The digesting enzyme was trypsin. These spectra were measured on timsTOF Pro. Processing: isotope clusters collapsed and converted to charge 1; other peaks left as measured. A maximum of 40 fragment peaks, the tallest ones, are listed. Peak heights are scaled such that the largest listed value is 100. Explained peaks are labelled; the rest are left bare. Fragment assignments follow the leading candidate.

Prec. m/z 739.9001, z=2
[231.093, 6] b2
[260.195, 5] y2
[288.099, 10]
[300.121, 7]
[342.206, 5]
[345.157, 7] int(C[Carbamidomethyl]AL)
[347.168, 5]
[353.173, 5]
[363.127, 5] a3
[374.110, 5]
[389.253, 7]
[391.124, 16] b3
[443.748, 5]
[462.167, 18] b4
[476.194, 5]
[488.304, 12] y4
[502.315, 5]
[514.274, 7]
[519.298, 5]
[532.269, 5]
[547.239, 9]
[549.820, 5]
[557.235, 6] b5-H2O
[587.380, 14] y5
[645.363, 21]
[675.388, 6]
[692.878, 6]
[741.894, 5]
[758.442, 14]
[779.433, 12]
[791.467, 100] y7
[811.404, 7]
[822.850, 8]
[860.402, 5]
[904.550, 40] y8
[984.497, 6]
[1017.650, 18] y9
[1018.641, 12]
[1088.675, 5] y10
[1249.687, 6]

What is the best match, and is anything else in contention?
TEC[Carbamidomethyl]ALLGFVLDLK (99%)

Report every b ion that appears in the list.
b2, b3 and b4.

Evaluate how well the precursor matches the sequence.
The mass error is +0.4 ppm, as the calculated m/z is 739.8998.

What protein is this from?
Calcium-transporting ATPase (Atp2b3, Q0VF55), residues 543 to 555.